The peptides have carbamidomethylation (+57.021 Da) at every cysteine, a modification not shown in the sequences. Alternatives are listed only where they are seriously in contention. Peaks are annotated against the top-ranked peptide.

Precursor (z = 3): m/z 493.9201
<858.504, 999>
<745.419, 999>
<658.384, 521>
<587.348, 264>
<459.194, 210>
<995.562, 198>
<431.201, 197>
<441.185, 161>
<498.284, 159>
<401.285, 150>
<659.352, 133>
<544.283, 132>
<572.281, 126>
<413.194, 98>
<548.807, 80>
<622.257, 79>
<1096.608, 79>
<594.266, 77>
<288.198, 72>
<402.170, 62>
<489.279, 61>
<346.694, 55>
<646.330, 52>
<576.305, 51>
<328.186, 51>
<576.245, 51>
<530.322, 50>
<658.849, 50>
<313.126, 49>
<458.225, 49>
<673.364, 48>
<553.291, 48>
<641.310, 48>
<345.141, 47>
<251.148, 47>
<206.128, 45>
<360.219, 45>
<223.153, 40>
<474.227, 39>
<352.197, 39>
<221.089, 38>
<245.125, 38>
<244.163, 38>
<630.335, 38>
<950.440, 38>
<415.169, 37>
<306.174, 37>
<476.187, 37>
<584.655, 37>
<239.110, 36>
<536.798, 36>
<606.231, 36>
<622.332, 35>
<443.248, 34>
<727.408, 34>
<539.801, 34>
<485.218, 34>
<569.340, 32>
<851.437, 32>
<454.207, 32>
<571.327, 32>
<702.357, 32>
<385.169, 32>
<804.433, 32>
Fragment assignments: 288.198: y2 +LR, 401.285: y3 +L, 530.322: y4 +E, 587.348: y5 +G, 658.384: y6 +A, 745.419: y7 +S, 858.504: y8 +L, 995.562: y9 +H, 498.284: y9^2+, 1096.608: y10 +T, 548.807: y10^2+, 630.335: y11^2+ +Y, 658.849: y12^2+ +G, 221.089: b2 +YG, 622.257: b5 +YTH, 950.440: b9, 569.340: y5-18, 727.408: y7-18, 489.279: y9-18^2+, 539.801: y10-18^2+, 594.266: a5, 223.153: internal HL-28, 251.148: internal HL, 345.141: internal SAGE, 352.197: internal THL, 459.194: internal GYTH
Possible sequences:
1) YGYTHLSAGELLR	99%
Mods: none
Calculated monoisotopic mass: 1478.7518 Da
Explained intensity: 67%
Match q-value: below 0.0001
Residues whose order the peaks leave open: L12-R13

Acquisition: Sample source (organism): Mus musculus. Conditions of this sample: material: spleen macrophages; health: beta-thalassemia; genotype: Hbbth3/+ (heterozygous beta1/beta2 globin deletion). Proteins were cut into peptides with trypsin. Acquired on timsTOF Pro 2.